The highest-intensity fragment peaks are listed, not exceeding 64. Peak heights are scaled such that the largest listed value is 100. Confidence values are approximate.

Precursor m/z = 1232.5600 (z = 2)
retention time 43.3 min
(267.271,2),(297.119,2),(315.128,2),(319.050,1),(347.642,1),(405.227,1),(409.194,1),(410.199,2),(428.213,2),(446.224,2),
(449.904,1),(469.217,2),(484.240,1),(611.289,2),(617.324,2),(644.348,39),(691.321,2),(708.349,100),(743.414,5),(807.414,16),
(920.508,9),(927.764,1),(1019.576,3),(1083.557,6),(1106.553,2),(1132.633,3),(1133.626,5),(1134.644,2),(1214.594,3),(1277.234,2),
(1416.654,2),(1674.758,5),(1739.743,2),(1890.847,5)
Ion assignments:
- 469.217: y3
- 611.289: y5
- 708.349: y6
- 807.414: y7
- 920.508: y8
- 1083.557: y9
- 1214.594: y10
- 1416.654: y12
- 1674.758: y15
- 1890.847: y17
- 446.224: b5
- 644.348: y6-CH4SO
- 691.321: y6-NH3
- 743.414: y7-CH4SO
- 315.128: b4-H2O
- 428.213: b5-H2O
- 1739.743: b17-NH3
Peptide candidates:
1. GSSTLQSEGSNSDMYLVPAAM[Oxidation]FR (99%)
Modified residues: oxidation on M21
Calculated mass: 2463.1046 Da
Explained intensity: 86%
Cleavages seen: 11 of 22
Protein: Glutamine synthetase (GLUL, P15104)
Neutral mass: 2463.105 Da

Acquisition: The analysed material came from Homo sapiens. Fragmentation | HCD.